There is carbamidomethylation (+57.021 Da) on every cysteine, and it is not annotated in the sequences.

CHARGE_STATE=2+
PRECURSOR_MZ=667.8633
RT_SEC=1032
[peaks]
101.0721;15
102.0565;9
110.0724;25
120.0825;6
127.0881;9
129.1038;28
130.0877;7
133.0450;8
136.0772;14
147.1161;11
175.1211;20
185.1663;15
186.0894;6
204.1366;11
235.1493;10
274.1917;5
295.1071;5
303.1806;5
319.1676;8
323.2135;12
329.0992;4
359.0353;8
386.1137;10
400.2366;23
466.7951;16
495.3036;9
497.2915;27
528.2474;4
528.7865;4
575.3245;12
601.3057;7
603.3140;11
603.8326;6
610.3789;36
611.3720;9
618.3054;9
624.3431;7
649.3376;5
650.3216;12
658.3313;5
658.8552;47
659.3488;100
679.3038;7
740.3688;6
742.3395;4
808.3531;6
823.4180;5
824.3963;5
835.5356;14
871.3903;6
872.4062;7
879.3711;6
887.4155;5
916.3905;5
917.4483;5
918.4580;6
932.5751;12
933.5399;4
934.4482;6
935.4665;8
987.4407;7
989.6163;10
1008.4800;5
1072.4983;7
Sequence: QGCGPPKPLPAGR, 99%
Modified residues: only the fixed ones
Chemical formula: C57H95N19O16S
Theoretical neutral mass: 1333.6925 Da
Error: +14.6 ppm
Intensity explained: 51%
Bond coverage: 9 of 12
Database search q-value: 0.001
Protein: Glypican-4 (GPC4, O75487)
Protein positions: 339-351
Peptide ends: one end was not made by the enzyme
Residues whose order the peaks leave open: P6-K7, P8-L9, A11-G12
Annotated peaks:
| m/z | ion |
|---|---|
| 175.1211 | y1+ |
| 303.1806 | y3+ |
| 400.2366 | y4+ |
| 610.3789 | y6+ |
| 835.5356 | y8+ |
| 932.5751 | y9+ |
| 466.7951 | y9++ |
| 989.6163 | y10+ |
| 495.3036 | y10++ |
| 575.3245 | y11++ |
| 603.8326 | y12++ |
| 186.0894 | b2+ |
| 935.4665 | b9+ |
| 329.0992 | b3-NH3+ |
| 386.1137 | b4-NH3+ |
| 918.4580 | b9-NH3+ |
| 101.0721 | a1+ |
| 658.8552 | p-H2O++ |
| 659.3488 | p-NH3++ |
| 323.2135 | PPK internal |
| 133.0450 | immonium C(cam) |

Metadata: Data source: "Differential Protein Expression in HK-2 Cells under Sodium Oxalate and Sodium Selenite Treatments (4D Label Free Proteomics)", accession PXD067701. Source organism: Homo sapiens. Protease: trypsin. Instrument = Q Exactive; fragmentation = HCD.